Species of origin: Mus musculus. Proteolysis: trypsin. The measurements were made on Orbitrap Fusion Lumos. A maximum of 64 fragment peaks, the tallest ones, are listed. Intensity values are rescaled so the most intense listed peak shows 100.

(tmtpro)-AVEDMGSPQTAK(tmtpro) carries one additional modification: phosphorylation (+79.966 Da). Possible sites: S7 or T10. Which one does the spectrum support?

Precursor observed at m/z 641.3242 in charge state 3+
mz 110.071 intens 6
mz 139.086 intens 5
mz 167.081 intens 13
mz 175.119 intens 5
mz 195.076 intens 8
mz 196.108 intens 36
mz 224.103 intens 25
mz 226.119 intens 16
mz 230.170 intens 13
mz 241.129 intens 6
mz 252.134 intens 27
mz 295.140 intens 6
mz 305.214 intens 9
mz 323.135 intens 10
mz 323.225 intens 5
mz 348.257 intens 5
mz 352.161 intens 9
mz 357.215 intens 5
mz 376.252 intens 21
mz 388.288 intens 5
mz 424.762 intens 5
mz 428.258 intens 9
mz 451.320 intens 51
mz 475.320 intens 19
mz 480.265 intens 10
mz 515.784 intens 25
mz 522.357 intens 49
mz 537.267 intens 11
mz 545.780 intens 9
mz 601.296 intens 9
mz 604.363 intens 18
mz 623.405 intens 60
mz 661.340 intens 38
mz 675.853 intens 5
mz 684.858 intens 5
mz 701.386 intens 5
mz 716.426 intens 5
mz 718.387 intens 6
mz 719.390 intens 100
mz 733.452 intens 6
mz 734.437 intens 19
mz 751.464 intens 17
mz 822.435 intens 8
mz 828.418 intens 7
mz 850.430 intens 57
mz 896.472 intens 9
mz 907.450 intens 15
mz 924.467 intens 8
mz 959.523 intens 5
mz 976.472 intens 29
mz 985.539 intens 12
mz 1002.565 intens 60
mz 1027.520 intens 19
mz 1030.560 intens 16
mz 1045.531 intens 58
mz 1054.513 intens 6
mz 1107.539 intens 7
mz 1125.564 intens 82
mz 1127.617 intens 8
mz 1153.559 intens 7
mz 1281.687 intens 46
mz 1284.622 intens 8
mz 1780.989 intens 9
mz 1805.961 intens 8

Putting the modification on S7 matches y5 2+ at 424.762, y3 at 623.405 and y4 at 751.464; putting it on T10 does not. The modification resides on S7; written in full, (tmtpro)-AVEDMGS(ph)PQTAK(tmtpro).

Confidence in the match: 99%
Fragment assignments: 719.390 = b4, 623.405 = y3, 850.430 = b5, 451.320 = y1, 522.357 = y2, 976.472 = b7-H3PO4, 376.252 = b1, 734.437 = y4-NH3, 475.320 = b2, 604.363 = b3, 751.464 = y4, 226.119 = int PQ, 907.450 = b6, 305.214 = cleaved tag, 822.435 = a5, 733.452 = y4-H2O, 701.386 = b4-H2O, 424.762 = y5 2+, 348.257 = a1